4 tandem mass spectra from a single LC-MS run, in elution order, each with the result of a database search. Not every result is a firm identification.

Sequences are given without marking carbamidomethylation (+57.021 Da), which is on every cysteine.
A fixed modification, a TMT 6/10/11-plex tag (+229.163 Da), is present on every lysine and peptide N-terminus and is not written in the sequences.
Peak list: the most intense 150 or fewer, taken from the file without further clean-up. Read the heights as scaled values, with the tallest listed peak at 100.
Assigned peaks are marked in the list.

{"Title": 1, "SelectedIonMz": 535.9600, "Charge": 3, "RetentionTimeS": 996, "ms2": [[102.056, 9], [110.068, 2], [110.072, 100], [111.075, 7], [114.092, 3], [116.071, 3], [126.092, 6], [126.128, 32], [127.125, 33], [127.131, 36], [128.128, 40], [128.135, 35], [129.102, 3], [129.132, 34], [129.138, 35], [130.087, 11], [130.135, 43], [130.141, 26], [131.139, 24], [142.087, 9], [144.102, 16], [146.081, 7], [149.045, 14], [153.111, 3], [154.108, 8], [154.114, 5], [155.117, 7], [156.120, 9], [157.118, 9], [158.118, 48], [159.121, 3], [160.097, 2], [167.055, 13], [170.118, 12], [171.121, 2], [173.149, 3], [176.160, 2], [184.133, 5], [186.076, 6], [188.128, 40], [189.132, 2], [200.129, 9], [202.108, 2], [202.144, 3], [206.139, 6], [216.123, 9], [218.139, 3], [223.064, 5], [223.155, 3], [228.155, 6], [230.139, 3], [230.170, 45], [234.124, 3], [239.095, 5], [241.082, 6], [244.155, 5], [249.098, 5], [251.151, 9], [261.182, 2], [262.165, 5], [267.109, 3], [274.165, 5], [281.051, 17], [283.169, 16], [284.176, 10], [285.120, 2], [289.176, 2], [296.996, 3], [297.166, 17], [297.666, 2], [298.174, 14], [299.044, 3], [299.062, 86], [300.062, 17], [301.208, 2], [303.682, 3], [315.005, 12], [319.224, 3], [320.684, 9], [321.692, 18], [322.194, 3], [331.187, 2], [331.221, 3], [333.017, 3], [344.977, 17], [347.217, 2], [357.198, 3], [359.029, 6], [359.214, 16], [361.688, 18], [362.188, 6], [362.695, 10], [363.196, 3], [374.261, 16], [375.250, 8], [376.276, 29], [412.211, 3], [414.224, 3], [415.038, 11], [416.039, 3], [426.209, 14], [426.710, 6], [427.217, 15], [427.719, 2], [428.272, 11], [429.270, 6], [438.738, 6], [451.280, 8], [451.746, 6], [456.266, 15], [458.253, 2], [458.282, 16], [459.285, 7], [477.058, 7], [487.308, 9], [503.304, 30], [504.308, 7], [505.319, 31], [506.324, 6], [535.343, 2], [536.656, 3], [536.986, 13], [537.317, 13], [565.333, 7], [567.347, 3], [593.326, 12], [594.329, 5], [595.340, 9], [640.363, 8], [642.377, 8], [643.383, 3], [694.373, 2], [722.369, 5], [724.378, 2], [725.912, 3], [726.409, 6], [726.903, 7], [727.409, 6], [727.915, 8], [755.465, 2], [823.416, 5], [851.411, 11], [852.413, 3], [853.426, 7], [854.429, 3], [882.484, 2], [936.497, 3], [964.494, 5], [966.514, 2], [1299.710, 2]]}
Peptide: unidentified
Neutral mass: 1604.858 Da

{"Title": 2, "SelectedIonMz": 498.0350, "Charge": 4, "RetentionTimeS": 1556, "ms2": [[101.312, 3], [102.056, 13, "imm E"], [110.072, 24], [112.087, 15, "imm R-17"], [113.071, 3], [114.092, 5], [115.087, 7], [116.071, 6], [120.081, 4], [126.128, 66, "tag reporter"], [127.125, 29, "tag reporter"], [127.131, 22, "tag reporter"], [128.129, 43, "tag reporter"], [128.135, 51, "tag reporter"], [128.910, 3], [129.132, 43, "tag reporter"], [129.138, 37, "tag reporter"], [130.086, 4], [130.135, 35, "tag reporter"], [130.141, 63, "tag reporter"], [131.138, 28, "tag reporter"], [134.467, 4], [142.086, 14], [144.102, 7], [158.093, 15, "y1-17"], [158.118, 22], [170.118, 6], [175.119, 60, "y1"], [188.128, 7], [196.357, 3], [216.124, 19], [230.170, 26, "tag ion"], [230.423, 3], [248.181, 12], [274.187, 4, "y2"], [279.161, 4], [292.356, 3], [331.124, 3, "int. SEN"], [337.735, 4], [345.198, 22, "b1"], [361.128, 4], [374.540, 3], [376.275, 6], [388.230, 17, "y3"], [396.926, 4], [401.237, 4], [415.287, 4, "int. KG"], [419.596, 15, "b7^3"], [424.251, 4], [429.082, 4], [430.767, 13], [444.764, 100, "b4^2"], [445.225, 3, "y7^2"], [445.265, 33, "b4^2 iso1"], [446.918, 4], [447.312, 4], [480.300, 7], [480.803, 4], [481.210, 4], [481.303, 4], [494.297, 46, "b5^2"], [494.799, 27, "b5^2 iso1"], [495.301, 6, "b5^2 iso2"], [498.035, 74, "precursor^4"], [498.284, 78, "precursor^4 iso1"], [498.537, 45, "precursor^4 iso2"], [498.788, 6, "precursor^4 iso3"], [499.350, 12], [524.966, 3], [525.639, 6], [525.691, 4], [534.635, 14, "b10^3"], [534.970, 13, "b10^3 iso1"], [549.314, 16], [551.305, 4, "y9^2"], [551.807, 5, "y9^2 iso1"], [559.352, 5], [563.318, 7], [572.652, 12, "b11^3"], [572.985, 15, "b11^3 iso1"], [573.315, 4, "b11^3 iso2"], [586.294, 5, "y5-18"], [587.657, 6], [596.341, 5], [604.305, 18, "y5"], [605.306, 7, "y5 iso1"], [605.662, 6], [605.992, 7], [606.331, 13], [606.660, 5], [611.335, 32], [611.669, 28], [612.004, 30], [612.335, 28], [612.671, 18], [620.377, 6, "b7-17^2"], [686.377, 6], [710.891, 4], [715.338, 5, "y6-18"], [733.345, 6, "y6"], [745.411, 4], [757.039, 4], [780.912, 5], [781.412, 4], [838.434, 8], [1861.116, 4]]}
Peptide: DKGEVIRESENVR (confidence 99%)
Mods: only the fixed ones
Monoisotopic mass: 1988.1056 Da
Error: +2.6 ppm
Protein match: Titin (Ttn, A2ASS6)
Taxon: Mus musculus
Neutral mass: 1988.111 Da

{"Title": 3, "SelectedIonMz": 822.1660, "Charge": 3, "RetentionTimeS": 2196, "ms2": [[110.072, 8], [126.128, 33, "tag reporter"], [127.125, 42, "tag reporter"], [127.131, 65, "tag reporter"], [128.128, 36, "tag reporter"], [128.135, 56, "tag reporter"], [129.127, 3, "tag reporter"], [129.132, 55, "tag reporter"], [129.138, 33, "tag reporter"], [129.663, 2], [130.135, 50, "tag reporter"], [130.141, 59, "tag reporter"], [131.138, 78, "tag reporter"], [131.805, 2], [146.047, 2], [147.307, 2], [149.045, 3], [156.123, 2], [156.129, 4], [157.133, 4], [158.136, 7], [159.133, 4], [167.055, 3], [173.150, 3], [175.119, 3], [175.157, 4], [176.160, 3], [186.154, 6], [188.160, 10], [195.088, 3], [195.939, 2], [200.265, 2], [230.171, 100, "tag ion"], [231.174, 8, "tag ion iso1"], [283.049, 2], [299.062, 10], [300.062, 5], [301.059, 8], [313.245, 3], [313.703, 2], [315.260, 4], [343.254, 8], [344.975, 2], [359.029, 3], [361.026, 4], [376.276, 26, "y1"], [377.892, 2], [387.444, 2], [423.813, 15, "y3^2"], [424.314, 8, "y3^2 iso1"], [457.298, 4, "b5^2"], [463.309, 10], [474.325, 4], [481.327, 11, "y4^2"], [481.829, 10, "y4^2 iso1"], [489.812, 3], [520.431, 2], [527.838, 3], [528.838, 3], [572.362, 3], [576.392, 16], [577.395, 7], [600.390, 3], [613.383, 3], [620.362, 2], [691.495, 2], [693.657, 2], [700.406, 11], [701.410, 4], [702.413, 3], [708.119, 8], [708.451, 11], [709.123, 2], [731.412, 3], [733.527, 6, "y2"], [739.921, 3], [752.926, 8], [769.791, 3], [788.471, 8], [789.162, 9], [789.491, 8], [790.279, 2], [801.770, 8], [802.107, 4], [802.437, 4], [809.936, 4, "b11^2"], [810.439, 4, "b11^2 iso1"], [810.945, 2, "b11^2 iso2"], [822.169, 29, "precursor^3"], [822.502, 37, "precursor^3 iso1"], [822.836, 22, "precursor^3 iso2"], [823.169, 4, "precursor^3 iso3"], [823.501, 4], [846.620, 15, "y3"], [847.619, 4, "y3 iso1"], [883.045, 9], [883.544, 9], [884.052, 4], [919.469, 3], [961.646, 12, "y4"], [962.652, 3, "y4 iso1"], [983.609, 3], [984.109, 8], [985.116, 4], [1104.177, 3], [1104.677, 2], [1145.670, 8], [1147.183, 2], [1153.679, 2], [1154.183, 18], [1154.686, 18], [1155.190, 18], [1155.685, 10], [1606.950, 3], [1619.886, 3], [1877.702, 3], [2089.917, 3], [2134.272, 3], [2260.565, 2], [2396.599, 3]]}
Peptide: AKGPTWM(+15.99)GLSDLKK (confidence 65%)
Neutral mass: 2463.476 Da

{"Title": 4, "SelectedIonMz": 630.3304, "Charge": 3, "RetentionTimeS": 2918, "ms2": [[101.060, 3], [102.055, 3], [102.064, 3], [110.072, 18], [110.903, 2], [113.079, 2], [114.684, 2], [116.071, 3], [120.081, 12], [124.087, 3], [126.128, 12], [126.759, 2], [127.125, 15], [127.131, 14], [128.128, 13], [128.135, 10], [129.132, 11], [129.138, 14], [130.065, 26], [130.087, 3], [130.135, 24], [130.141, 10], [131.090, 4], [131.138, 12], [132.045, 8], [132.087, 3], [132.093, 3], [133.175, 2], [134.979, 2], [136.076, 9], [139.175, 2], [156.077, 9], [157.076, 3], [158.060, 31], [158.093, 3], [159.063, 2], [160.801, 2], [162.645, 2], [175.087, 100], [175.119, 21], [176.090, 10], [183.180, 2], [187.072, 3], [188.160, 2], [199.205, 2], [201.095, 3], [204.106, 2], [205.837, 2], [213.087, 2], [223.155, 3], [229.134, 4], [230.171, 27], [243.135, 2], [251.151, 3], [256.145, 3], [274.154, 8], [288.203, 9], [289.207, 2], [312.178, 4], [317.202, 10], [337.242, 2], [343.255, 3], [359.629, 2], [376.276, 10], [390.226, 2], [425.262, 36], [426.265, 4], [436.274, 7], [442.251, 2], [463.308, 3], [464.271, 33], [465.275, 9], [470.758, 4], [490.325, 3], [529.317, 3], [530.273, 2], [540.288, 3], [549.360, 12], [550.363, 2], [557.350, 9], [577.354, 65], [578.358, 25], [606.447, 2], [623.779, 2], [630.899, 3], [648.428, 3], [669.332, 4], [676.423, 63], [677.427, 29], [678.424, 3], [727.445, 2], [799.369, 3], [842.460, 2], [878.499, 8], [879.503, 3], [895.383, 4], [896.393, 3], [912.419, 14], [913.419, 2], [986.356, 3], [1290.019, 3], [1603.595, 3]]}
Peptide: none found
Neutral mass: 1887.969 Da

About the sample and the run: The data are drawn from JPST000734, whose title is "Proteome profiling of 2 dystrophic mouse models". This sample is of Mus musculus origin. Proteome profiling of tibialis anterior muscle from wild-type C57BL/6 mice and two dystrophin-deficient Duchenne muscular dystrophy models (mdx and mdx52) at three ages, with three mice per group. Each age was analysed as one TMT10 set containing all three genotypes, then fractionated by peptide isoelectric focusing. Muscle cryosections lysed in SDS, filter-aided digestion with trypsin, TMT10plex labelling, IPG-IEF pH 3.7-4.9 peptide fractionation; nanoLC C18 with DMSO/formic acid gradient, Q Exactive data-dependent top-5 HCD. Sample conditions: strain: C57BL/6 background; material: tibialis anterior muscle; health: mixed: healthy and Duchenne muscular dystrophy models; time: 80 weeks of age; multiplexed genotypes: wild type, mdx, mdx52 (3 mice each); fraction: IEF fraction 71. Enzyme: trypsin. Recorded with HCD fragmentation (instrument: Q Exactive).